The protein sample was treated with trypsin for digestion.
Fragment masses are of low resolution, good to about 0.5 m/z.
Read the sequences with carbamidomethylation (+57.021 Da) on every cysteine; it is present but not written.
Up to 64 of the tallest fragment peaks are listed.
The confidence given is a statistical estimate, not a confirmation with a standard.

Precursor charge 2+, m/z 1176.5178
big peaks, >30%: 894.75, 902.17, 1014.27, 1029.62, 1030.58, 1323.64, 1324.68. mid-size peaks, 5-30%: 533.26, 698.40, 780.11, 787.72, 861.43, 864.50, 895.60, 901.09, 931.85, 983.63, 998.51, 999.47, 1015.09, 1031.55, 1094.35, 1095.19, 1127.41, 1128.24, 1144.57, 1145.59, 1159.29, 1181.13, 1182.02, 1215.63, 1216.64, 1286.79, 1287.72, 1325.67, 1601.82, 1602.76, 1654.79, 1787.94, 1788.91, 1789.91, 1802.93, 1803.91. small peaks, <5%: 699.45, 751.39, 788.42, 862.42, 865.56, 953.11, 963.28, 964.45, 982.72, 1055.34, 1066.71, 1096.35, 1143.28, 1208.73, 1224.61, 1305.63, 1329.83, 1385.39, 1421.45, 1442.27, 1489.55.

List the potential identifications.
* VPEPAAGEGEEAADPAYGGRFDF: very strong, 99%

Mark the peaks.
- 1029.62: y9
- 894.75: y17²⁺
- 1323.64: b14
- 1030.58: y9 isotope
- 1014.27: y20²⁺
- 1324.68: b14 isotope
- 1094.35: b22²⁺
- 1787.94: y17
- 1788.91: y17 isotope
- 1127.41: y22²⁺
- 1144.57: y10
- 1602.76: y15 isotope
- 698.40: y6
- 1286.79: y12
- 1601.82: y15
- 1145.59: y10 isotope
- 1215.63: y11
- 1654.79: b17
- 861.43: y7
- 1287.72: y12 isotope
- 1305.63: b14-H2O
- 1208.73: b13
- 751.39: b8
- 699.45: y6 isotope
- 1066.71: b11

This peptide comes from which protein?
non-specific serine/threonine protein kinase (CHLRE_12g549750v5, A8IYG8), residues 311 to 333 (shared; other genes: 1).